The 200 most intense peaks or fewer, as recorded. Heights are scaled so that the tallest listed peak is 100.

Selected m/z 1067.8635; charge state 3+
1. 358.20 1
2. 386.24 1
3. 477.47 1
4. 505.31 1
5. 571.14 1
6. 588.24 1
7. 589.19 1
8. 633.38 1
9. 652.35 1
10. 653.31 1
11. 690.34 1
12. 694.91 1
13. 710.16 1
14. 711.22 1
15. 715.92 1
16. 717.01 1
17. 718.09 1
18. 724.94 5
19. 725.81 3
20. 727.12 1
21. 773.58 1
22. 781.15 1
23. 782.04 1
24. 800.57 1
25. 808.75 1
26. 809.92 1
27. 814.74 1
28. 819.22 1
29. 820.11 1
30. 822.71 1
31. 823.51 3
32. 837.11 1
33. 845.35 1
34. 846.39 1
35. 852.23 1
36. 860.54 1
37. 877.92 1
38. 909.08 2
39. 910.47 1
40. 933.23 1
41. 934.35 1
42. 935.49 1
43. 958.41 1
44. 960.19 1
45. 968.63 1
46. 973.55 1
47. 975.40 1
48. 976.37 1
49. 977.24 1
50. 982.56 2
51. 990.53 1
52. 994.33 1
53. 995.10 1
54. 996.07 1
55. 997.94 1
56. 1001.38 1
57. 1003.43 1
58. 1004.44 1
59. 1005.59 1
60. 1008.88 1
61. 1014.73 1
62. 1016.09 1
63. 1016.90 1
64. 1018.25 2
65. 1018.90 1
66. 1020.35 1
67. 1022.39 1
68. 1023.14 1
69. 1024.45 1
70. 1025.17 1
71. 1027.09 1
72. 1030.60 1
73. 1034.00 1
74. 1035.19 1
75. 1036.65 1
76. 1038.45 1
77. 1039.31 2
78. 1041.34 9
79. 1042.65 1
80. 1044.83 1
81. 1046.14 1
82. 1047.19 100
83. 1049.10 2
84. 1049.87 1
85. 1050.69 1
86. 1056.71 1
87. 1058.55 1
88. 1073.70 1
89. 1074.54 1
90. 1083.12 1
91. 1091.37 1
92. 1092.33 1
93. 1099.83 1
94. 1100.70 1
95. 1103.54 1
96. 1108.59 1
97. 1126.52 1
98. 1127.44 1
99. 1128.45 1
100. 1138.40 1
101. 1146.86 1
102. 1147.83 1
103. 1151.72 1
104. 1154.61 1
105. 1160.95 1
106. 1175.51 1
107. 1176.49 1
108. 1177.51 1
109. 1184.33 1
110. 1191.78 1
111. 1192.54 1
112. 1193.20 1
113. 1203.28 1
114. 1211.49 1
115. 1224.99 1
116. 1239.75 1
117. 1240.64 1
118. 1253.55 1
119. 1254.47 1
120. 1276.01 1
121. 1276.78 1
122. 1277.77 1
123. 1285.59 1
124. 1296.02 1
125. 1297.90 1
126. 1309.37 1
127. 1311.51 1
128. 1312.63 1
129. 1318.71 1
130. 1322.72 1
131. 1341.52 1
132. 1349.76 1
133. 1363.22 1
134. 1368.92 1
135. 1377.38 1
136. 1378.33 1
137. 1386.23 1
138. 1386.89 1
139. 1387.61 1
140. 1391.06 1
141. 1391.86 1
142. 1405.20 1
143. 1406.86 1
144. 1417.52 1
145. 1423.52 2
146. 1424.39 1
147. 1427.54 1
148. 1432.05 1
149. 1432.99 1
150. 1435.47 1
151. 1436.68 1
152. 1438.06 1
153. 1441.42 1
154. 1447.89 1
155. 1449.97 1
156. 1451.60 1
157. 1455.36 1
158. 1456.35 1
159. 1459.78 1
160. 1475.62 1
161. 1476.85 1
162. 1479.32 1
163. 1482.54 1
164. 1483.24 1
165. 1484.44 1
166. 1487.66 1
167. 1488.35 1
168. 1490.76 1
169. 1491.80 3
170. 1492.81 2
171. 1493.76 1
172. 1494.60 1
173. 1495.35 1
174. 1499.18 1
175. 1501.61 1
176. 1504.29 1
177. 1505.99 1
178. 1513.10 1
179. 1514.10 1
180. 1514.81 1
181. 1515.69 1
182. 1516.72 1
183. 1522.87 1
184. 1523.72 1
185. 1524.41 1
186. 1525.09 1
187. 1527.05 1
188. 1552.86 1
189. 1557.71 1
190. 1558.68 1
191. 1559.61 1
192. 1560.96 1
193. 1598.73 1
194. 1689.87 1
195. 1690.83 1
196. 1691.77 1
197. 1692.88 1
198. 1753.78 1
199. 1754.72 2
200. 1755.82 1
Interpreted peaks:
b9²⁺	724.94
y16-H2O²⁺	1047.19
Putative peptide: [TMT6plex]-QFQGENASK[TMT6plex]PVGNFLSEEEAM[Oxidation]QMR (confidence 30%); else [TMT6plex]-QFQGENASK[TMT6plex]PVGNFLSEEEAMQM[Oxidation]R (confidence 30%)
Precursor neutral mass: 3200.569 Da

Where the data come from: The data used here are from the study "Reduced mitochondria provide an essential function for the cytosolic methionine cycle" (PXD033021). Derived from Paratrimastix pyriformis. Protease for the digest: trypsin. The instrument in this experiment was Orbitrap Fusion; ions were fragmented by CID. Fragment m/z values are accurate only to about 0.5.